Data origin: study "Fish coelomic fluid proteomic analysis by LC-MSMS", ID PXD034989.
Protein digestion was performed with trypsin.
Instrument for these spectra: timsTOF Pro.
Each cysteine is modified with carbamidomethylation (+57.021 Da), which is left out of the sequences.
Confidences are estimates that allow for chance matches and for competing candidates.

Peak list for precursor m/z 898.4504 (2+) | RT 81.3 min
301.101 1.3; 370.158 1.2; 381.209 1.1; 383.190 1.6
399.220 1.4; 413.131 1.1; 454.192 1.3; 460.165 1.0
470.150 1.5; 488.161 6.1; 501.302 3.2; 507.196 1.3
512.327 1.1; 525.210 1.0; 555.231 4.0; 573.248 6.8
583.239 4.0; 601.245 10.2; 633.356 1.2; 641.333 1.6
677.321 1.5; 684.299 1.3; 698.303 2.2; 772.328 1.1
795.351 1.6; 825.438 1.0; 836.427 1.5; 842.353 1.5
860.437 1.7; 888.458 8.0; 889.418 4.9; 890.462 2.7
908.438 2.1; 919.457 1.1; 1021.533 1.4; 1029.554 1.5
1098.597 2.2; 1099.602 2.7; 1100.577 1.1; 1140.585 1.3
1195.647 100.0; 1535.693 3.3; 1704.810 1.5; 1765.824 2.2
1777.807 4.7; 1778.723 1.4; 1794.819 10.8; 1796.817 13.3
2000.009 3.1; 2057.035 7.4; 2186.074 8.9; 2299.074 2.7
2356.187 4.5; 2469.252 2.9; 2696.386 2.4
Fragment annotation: 888.458: y8, 1098.597: y10 +PI, 1195.647: y11 +P, 488.161: b5, 601.245: b6 +I, 698.303: b7 +P, 795.351: b8 +P, 908.438: b9 +I, 413.131: b4-18, 470.150: b5-18, 583.239: b6-18, 460.165: a5, 573.248: a6, 633.356: internal PPIPID, 1099.602: y10+i
Peptide: GDEEGIPPIPIDMSGIR - good
Chemical formula: C77H126N20O27S
Precursor error: +2.3 ppm
Intensity explained: 57%
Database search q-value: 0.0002
Measured neutral mass: 1794.886 Da